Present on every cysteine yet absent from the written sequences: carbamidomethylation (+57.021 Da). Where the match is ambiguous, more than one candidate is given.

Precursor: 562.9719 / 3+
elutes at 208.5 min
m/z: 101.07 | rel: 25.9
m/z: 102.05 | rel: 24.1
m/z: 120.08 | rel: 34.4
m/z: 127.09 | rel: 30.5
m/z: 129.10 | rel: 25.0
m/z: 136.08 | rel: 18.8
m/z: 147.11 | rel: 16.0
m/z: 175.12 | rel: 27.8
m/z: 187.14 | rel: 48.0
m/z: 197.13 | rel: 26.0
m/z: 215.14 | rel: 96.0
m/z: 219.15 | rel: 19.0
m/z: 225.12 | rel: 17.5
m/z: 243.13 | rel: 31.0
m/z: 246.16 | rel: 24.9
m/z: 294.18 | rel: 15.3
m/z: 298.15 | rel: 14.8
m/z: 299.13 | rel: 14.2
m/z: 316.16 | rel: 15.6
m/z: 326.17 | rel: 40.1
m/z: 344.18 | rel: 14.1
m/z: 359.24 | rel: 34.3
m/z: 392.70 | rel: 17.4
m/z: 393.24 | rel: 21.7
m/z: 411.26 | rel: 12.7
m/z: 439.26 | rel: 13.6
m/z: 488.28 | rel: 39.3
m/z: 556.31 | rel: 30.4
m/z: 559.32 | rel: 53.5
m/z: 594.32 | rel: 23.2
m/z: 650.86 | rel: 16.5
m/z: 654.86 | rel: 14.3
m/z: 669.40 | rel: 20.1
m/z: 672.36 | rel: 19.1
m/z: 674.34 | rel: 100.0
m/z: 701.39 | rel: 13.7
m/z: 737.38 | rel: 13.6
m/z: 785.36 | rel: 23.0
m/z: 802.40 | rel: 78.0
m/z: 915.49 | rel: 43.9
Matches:
- (carb)-ELTIGSKLQDAEIAR, about even
- ELTIGSK(carb)LQDAEIAR, about even
Same sequence; the site is what is uncertain.
Protein's organism: Homo sapiens
Ion assignments for the first candidate: {"immonium Q": 101.07, "immonium E": 102.05, "y_1+": 175.12, "internal-LT-CO": 187.14, "internal-LT-H2O": 197.13, "internal-LT": 215.14, "internal-EI-H2O": 225.12, "internal-EI": 243.13, "y_2+": 246.16, "y_3+": 359.24, "y_7-H2O++": 392.70, "y_4+": 488.28, "y_5+": 559.32, "y_11++": 594.32, "y_12++": 650.86, "y_6+": 674.34, "y_13++": 701.39, "y_7+": 802.40, "y_8+": 915.49}

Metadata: Source species: Homo sapiens. Conditions of this sample: material: primary fallopian tube epithelial cells. Enzymatic digestion was performed using trypsin. The fragmentation method was HCD.